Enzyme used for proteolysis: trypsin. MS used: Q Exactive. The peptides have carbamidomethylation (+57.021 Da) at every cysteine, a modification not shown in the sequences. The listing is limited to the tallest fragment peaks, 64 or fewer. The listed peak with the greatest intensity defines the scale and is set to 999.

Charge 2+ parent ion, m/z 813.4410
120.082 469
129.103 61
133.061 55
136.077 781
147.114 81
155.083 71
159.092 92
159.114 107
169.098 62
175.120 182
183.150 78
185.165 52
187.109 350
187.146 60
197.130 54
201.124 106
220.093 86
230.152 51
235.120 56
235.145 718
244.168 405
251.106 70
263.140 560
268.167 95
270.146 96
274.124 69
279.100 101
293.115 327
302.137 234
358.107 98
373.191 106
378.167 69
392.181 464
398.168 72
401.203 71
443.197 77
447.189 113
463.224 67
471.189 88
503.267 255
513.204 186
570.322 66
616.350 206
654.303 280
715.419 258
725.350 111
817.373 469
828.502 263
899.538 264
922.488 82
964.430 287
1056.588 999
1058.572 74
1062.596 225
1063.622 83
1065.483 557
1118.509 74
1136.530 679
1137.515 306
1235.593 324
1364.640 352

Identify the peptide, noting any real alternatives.
VSVDYYAIVICVPK 99%

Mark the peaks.
129.103 y1-H2O | 136.077 immonium Y | 147.114 y1 | 159.114 a2 | 169.098 b2-H2O | 187.109 b2 | 244.168 y2 | 268.167 b3-H2O | 302.137 int(SVD) | 373.191 int(VIC) | 378.167 int(VDY) | 401.203 b4 | 503.267 y4 | 616.350 y5 | 715.419 y6 | 828.502 y7 | 899.538 y8 | 1062.596 y9

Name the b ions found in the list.
b2 and b4.

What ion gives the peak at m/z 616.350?
m/z 616.350 is identified as y5, representing the last 5 residues (ICVPK), charge 1+.